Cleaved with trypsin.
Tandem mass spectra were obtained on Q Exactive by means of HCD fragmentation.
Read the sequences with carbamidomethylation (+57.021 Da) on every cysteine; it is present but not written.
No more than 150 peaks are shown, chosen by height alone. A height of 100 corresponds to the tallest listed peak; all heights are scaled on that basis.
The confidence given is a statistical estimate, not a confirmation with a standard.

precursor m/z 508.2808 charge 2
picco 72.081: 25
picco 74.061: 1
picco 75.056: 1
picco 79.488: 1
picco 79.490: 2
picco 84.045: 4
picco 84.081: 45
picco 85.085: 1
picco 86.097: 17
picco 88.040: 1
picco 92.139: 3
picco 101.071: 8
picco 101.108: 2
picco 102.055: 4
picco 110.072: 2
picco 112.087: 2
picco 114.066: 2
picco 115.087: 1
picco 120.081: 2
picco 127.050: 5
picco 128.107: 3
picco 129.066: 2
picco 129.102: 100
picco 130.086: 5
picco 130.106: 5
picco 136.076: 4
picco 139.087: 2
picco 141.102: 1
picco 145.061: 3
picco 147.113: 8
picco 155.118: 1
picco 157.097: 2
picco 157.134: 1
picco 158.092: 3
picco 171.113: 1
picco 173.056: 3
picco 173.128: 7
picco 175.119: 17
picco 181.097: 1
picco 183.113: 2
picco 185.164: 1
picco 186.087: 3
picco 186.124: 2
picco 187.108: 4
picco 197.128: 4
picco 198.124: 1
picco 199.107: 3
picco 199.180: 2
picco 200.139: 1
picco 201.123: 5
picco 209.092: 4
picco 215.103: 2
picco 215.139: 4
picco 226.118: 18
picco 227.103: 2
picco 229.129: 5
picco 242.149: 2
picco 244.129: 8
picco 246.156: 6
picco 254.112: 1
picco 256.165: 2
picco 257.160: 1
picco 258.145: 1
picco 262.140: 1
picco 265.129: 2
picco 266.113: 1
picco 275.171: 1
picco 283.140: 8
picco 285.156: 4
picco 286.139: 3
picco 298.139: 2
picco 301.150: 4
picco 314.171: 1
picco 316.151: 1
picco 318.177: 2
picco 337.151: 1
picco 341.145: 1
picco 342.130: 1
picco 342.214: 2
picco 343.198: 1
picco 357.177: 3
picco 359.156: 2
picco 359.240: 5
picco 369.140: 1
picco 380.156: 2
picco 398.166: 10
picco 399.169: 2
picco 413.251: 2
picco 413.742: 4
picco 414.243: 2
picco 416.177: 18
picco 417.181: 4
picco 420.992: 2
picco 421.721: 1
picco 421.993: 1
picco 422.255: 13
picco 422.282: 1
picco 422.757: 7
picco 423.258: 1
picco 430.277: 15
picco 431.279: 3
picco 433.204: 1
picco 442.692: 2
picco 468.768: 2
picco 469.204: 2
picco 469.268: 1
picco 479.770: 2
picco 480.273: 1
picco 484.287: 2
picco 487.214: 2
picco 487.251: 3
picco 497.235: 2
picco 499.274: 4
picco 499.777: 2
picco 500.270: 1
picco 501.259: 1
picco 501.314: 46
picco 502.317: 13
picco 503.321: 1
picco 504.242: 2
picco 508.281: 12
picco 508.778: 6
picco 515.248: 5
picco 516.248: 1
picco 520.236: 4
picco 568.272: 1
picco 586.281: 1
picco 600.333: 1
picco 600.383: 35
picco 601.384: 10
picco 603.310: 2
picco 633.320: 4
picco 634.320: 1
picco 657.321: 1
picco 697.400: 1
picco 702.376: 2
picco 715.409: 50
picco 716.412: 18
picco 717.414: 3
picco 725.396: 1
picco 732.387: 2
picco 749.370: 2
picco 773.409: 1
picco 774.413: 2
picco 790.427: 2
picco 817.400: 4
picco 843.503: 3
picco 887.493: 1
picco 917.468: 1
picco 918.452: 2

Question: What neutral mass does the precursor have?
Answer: Multiplying (m/z − 1.00728) by 2 gives a neutral mass of 1014.547 Da.

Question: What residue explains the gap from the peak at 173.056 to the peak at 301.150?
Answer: Delta = 128.094; match: lysine (K) (residue mass 128.095).

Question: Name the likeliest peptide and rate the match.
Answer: GDKDVAAIAR
Estimated probability: 0.99

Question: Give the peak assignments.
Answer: 72.081 [immonium V]; 84.081 [immonium K-17]; 85.085 [immonium K-17 iso1]; 86.097 [immonium L/I]; 88.040 [immonium D]; 101.108 [immonium K]; 112.087 [immonium R-17]; 145.061 [a(2)]; 158.092 [y(1)-17]; 171.113 [VA internal]; 173.056 [b(2)]; 175.119 [y(1)]; 187.108 [DV-28 internal]; 215.103 [DV internal]; 229.129 [y(2)-17]; 242.149 [VAA internal]; 244.129 [DK internal]; 246.156 [y(2)]; 256.165 [AAI internal]; 283.140 [b(3)-18]; 286.139 [DVA internal]; 301.150 [b(3)]; 342.214 [y(3)-17]; 343.198 [KDV internal]; 357.177 [DVAA internal]; 359.156 [DKD internal]; 359.240 [y(3)]; 398.166 [b(4)-18]; 399.169 [b(4)-18 iso1]; 413.251 [y(4)-17]; 413.742 [y(8)-17^2+]; 414.243 [y(8)-17^2+ iso1]; 416.177 [b(4)]; 417.181 [b(4) iso1]; 422.255 [y(8)^2+]; 422.757 [y(8)^2+ iso1]; 423.258 [y(8)^2+ iso2]; 430.277 [y(4)]; 431.279 [y(4) iso1]; 479.770 [y(9)^2+]; 480.273 [y(9)^2+ iso1]; 484.287 [y(5)-17]; 487.251 [a(5)]; 497.235 [b(5)-18]; 499.274 [precursor-18^2+]; 499.777 [precursor-18^2+ iso1]; 501.314 [y(5)]; 502.317 [y(5) iso1]; 503.321 [y(5) iso2]; 508.281 [precursor^2+]; 508.778 [precursor^2+ iso1]; 515.248 [b(5)]; 516.248 [b(5) iso1]; 568.272 [b(6)-18]; 586.281 [b(6)]; 600.383 [y(6)]; 601.384 [y(6) iso1]; 657.321 [b(7)]; 697.400 [y(7)-18]; 715.409 [y(7)]; 716.412 [y(7) iso1]; 717.414 [y(7) iso2]; 843.503 [y(8)]

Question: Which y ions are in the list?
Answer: y1, y2, y3, y4, y5, y6, y7, y8 and y9.